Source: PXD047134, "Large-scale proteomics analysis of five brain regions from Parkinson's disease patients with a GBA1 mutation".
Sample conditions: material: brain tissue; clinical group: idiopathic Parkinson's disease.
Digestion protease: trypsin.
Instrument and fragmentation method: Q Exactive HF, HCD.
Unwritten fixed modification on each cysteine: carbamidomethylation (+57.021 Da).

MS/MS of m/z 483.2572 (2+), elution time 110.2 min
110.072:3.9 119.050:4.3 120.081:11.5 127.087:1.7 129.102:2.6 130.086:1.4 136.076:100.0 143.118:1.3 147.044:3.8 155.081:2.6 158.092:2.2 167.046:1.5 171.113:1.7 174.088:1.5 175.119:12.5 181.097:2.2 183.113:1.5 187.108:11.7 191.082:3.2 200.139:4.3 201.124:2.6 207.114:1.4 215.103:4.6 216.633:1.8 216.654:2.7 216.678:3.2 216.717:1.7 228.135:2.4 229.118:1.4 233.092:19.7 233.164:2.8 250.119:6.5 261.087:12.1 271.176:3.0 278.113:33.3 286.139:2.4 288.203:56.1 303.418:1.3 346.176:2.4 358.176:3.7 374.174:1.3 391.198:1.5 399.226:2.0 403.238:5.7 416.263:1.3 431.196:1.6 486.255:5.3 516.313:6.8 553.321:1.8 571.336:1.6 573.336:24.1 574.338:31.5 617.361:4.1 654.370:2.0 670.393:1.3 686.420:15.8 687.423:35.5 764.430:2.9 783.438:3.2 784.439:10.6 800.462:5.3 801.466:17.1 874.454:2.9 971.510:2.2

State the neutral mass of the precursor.
Taking the proton mass 1.00728 off the m/z and then multiplying by 2 gives 964.500 Da.

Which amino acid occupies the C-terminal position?
That is arginine (R).

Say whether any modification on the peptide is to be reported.
No, there is none to report.

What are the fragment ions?
175.119 [y1+], 288.203 [y2+], 516.313 [y4+], 617.361 [y5+], 764.430 [y6+], 158.092 [y1-NH3+], 271.176 [y2-NH3+], 174.088 [a2+], 120.081 [F immonium]

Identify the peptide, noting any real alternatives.
- NSFTDILR [high]
Probably co-isolated: YNLGLDLR [z=2] - 278.113 [b2+], 391.198 [b3+], 573.336 [y5+], 686.420 [y6+], 800.462 [y7+]